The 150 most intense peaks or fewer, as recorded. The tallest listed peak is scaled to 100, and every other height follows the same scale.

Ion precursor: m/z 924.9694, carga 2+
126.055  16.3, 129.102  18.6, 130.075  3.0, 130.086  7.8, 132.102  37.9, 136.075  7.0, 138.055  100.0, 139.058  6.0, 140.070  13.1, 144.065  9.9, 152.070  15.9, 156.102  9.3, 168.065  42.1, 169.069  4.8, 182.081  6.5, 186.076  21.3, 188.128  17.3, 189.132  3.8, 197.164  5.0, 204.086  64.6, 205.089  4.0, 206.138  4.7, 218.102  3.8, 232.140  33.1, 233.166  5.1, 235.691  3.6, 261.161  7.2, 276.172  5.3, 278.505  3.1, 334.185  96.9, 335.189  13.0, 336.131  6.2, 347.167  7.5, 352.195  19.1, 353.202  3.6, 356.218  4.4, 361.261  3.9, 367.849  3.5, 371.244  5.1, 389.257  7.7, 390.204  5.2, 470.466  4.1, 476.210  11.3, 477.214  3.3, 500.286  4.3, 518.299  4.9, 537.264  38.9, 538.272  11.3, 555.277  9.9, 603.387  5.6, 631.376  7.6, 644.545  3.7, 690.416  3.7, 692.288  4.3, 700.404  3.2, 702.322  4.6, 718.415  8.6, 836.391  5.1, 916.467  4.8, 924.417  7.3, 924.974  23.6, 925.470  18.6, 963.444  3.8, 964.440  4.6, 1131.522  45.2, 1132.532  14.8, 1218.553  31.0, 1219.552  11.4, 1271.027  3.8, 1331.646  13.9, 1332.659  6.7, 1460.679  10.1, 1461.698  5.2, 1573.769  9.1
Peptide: KFIELSPASAITDEN(deam)GR (prob. 0.98)
Modifications: deamidation on N15
Molecular formula: C80H129N21O29
Calculated monoisotopic mass: 1847.9265 Da
Precursor error: -1.2 ppm
Bond coverage: 10 of 16
Protein: Big-1 domain-containing protein (BIY37_00310, A0A1V6M3I7)
Location: 311-327
Neutral mass: 1847.924 Da
Stretches of unproven order: K1-F2, P7-A8, S9-I11, T12-D13, G16-R17
Identified fragments:
- 232.140: y2
- 276.172: b2
- 347.167: y3
- 356.218: int. IEL
- 361.261: a3
- 371.244: b3-H2O
- 389.257: b3
- 390.204: int. FIE
- 476.210: y4
- 477.214: y4 13C
- 500.286: b4-H2O
- 518.299: b4
- 603.387: a5
- 631.376: b5
- 690.416: a6
- 692.288: y6
- 700.404: b6-H2O
- 718.415: b6
- 916.467: prec-NH3(2+)
- 924.974: prec(2+)
- 925.470: prec(2+) 13C
- 963.444: y9
- 964.440: y9 13C
- 1131.522: y11
- 1132.532: y11 13C
- 1218.553: y12
- 1219.552: y12 13C
- 1331.646: y13
- 1332.659: y13 13C
- 1460.679: y14
- 1573.769: y15

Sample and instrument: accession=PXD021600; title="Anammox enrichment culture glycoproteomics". Species listed for the study: Candidatus Kuenenia stuttgartensis and Candidatus Brocadia sapporoensis. Conditions of this sample: material: enrichment culture biomass. The digesting enzyme was trypsin. The spectra come from Q Exactive, and fragmentation was by HCD.